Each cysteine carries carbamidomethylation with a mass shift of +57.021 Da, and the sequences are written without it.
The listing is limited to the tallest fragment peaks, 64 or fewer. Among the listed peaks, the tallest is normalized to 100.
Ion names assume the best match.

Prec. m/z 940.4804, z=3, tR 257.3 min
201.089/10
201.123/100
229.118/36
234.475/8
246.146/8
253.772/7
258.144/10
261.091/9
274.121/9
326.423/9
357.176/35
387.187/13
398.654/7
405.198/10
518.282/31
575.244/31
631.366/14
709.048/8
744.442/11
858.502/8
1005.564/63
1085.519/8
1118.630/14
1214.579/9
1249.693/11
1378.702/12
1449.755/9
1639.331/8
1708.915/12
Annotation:
y3+ +EEK: 405.198
y4+ +L: 518.282
y5+ +L: 631.366
y6+ +L: 744.442
y7+ +N: 858.502
y8+ +F: 1005.564
y9+ +I: 1118.630
y10+ +M: 1249.693
y11+ +E: 1378.702
y12+ +A: 1449.755
b2+ +DI: 229.118
b3+ +Q: 357.176
y2-H2O+: 258.144
y3-H2O+: 387.187
a2+: 201.123
int AE: 201.089
int EM: 261.091
int PFSQD: 575.244
Ranking:
1) DIQPFSQDPTQLAEMIFNLLLEEK (99%)
PTMs: none | Elemental formula: C127H199N29O41S | Theoretical neutral mass: 2818.4099 Da | Bond coverage: 12 of 23 | Protein match: Signal transducer and activator of transcription 2 (STAT2, P52630) | Protein positions: 93-116 | Residues the ladder does not order: D1-I2, P4-L12, E22-K24

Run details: The sample was sourced from Homo sapiens. Proteins were cut into peptides with trypsin. Which fragmentation method? HCD.